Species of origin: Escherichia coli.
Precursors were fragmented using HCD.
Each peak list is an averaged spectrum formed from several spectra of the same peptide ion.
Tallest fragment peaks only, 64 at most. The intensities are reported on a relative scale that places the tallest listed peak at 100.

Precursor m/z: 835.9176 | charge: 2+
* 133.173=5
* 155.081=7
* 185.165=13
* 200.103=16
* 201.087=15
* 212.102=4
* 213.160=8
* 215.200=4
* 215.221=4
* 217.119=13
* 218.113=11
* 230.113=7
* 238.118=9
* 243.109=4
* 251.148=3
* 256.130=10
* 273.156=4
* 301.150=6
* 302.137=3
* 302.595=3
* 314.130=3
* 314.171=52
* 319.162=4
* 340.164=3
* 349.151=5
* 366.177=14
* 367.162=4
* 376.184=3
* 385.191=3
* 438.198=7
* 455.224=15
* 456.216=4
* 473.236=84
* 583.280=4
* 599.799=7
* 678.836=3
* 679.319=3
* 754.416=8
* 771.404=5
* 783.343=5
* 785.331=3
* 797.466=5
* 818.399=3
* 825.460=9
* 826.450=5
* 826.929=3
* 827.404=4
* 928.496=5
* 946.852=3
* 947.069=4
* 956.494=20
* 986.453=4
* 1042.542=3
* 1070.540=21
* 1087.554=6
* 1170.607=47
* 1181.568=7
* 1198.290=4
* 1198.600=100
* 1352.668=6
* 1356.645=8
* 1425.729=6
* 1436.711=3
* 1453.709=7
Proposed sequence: VLAARENAMNQPGTQA (99%)
Intensity explained: 74% | Backbone bonds with an ion: 9 of 15 | Order not fixed by the main ion series: V1-L2, A3-N7, Q15-A16
Fragment assignments: 218.113 -> y2, 319.162 -> y3, 376.184 -> y4, 473.236 -> y5, 213.160 -> b2, 754.416 -> b7, 825.460 -> b8, 956.494 -> b9, 1070.540 -> b10, 1198.600 -> b11, 599.799 -> b11++, 1352.668 -> b13, 1453.709 -> b14, 200.103 -> y2-H2O, 201.087 -> y2-NH3, 301.150 -> y3-H2O, 302.137 -> y3-NH3, 455.224 -> y5-H2O, 456.216 -> y5-NH3, 583.280 -> y6-H2O, 1181.568 -> b11-NH3, 1436.711 -> b14-NH3, 185.165 -> a2, 797.466 -> a8, 928.496 -> a9, 1042.542 -> a10, 1170.607 -> a11, 1425.729 -> a14, 827.404 -> p-NH3++, 155.081 -> PG internal, 212.102 -> TQ-H2O internal, 230.113 -> TQ internal, 238.118 -> PGT-H2O internal, 243.109 -> NQ internal, 256.130 -> PGT internal, 340.164 -> NQP internal, 826.450 -> b8 isotope